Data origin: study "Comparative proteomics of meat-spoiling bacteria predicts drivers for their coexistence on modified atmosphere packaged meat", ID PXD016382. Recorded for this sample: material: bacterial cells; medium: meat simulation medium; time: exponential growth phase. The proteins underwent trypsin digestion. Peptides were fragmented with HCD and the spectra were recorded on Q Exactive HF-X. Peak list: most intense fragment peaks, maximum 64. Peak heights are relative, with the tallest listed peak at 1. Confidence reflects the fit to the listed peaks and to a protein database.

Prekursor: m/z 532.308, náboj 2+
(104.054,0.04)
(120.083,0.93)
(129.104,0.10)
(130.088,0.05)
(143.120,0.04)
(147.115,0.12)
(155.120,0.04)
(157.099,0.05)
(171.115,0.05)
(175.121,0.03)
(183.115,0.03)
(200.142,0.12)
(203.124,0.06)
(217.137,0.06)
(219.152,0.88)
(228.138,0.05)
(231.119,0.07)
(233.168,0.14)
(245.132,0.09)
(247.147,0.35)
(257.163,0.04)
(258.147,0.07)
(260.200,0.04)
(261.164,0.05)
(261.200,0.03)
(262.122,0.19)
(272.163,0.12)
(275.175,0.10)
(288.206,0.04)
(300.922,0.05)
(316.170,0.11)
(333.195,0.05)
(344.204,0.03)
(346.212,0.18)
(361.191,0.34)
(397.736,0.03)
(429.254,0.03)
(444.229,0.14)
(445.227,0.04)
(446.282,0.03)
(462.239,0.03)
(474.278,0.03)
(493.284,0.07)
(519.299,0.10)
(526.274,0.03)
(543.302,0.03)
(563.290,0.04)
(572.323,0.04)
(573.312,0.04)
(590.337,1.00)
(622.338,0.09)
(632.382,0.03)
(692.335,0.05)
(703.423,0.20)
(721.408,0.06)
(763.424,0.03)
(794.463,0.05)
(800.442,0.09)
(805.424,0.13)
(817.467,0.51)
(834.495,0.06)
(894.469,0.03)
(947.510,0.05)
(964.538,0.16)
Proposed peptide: VFNLPFAQK
Estimated probability: 0.99
Close rivals: nothing close
Molecular formula: C52H78N12O12
Monoisotopic mass: 1062.5862 Da
Intensity explained: 78%
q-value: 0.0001
Source protein: Conjugal transfer protein (KIJ12_01795, A0A9Q3SXJ9)
Taxon: Leuconostoc gasicomitatum
Precursor neutral mass: 1062.601 Da
Matched peaks: F immonium = 120.08, y1-H2O+ = 129.10, y1-NH3+ = 130.09, y1+ = 147.12, internal-NL-CO = 200.14, internal-PF-CO = 217.14, a2+ = 219.15, internal-NL = 228.14, internal-PF = 245.13, b2+ = 247.15, y2-H2O+ = 257.16, y2-NH3+ = 258.15, internal-FN = 262.12, y2+ = 275.18, internal-PFA = 316.17, a3+ = 333.20, y3+ = 346.21, b3+ = 361.19, internal-LPFA = 429.25, internal-PFAQ = 444.23, a4+ = 446.28, b4+ = 474.28, y4+ = 493.28, y5-NH3+ = 573.31, y5+ = 590.34, y6+ = 703.42, y7-NH3+ = 800.44, y7+ = 817.47, y8-NH3+ = 947.51, y8+ = 964.54